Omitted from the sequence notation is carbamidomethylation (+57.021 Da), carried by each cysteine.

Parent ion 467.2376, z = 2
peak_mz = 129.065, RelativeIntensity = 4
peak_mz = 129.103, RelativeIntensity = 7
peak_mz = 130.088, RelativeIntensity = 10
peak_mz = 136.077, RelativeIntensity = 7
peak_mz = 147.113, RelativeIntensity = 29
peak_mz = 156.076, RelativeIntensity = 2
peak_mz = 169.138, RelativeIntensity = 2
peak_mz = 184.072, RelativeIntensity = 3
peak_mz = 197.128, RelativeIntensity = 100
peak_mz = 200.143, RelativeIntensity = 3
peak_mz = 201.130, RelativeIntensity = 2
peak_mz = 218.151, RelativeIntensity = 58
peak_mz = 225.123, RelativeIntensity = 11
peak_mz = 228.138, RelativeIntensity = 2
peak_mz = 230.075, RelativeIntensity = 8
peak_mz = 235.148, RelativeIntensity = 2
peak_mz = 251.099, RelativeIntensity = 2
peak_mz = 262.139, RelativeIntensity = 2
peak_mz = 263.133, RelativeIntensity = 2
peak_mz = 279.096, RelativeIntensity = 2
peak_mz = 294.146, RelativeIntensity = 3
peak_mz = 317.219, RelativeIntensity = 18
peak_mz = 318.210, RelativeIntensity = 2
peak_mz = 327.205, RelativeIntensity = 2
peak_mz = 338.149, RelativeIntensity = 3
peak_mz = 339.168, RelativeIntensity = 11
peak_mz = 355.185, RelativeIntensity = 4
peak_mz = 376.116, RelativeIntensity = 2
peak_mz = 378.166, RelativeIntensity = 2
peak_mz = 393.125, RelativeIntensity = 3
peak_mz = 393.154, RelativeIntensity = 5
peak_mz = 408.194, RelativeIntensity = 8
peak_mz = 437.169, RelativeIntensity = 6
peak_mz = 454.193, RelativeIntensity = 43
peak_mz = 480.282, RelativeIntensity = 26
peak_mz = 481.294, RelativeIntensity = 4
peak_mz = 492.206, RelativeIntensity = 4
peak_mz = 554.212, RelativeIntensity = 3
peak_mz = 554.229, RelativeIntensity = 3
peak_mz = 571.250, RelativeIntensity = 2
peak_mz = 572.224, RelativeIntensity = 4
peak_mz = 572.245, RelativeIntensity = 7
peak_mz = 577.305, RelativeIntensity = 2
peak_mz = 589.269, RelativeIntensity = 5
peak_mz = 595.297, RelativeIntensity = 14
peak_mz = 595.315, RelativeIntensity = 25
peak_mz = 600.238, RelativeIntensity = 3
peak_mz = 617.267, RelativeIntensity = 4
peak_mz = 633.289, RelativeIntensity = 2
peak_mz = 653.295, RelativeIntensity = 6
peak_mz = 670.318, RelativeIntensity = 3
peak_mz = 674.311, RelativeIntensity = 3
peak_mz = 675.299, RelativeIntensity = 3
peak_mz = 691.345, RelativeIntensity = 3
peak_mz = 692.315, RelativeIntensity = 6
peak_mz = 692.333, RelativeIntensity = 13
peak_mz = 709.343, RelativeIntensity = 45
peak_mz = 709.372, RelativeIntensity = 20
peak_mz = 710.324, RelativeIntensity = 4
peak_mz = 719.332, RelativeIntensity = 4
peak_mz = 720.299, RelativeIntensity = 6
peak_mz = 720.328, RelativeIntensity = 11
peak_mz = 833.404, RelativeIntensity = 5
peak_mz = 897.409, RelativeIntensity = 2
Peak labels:
m/z 147.113: y1 +K
m/z 218.151: y2 +A
m/z 317.219: y3 +V
m/z 480.282: y4 +Y
m/z 595.315: y5 +D
m/z 709.343: y6 +N
m/z 355.185: y6^2
m/z 225.123: b2 +(-17.03)-QI
m/z 339.168: b3 +N
m/z 454.193: b4 +D
m/z 617.267: b5 +Y
m/z 129.103: y1-H2O
m/z 130.088: y1-NH3
m/z 577.305: y5-H2O
m/z 691.345: y6-H2O
m/z 692.333: y6-NH3
m/z 437.169: b4-NH3
m/z 600.238: b5-NH3
m/z 197.128: a2
m/z 279.096: internal DY
m/z 378.166: internal DYV
m/z 492.206: internal NDYV
m/z 136.077: immonium Y
Potential peptides: {"(-17.03)-QINDYVAK": "confident"}
Modifications: cyclisation to pyroglutamate on the N-terminus
Monoisotopic mass: 932.4603 Da
Precursor mass error: +0.3 ppm
Cleavages seen: 6 of 7
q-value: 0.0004
Neutral mass: 932.461 Da

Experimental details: The study's record names Pan troglodytes and Pongo pygmaeus. The sample: material: seminal plasma. Digestion protease: trypsin. Acquisition was done on Orbitrap Fusion.